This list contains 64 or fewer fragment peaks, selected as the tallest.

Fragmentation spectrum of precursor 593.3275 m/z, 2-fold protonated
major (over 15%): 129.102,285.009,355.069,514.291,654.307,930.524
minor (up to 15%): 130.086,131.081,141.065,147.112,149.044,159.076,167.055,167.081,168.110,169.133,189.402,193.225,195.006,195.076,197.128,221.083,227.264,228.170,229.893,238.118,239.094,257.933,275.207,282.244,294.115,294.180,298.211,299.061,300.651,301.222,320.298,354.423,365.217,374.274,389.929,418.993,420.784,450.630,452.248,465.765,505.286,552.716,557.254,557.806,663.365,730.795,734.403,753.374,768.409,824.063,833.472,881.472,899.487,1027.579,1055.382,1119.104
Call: ASPPVASSDVKK [99%]
Modified residues: none
Elemental formula: C51H88N14O18
Precursor error: +0.3 ppm
Intensity explained: 60%
Protein match: Endoplasmic reticulum transmembrane protein 3 (YET3, Q07451)
Protein positions: 139-150
Species: Saccharomyces cerevisiae
Residues the ladder does not order: S7-D9
Peak annotations:
mz,ion
129.102,y1-H2O
130.086,y1-NH3
131.081,a2
141.065,b2-H2O
147.112,y1
159.076,b2
169.133,int. PV-CO
197.128,int. PV
228.170,int. VK
238.118,b3-H2O
275.207,y2
294.180,int. PPV
365.217,int. PPVA
374.274,y3
452.248,b5
465.765,y9^2
514.291,y10^2
557.254,int. PVASSD
557.806,y11^2
663.365,y6
734.403,y7
833.472,y8
930.524,y9
1027.579,y10

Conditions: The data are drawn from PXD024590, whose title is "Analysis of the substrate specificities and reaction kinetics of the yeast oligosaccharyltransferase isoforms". Organism(s): Saccharomyces cerevisiae. The study compares the two isoforms of the yeast oligosaccharyltransferase complex, containing either Ost3p or Ost6p, purified from engineered strains that express only one isoform. Mass spectrometry of the purified complexes measured glycosylation site occupancy (after EndoH treatment) and site-specific glycan profiles on the complex glycoproteins Stt3p, Wbp1p and Ost1p. Kinetic assays with synthetic peptides and lipid-linked oligosaccharides were done separately by UPLC. Recorded for this sample: strain: BY4742 derivative; material: purified oligosaccharyltransferase complex; genotype: OST3 complex only (ost6 deletion, OST3 overexpression, OST4-1D4 tag); extract: tryptic peptides, EndoH deglycosylated. Proteolysis: trypsin. Instrument: Q Exactive (fragmentation by HCD).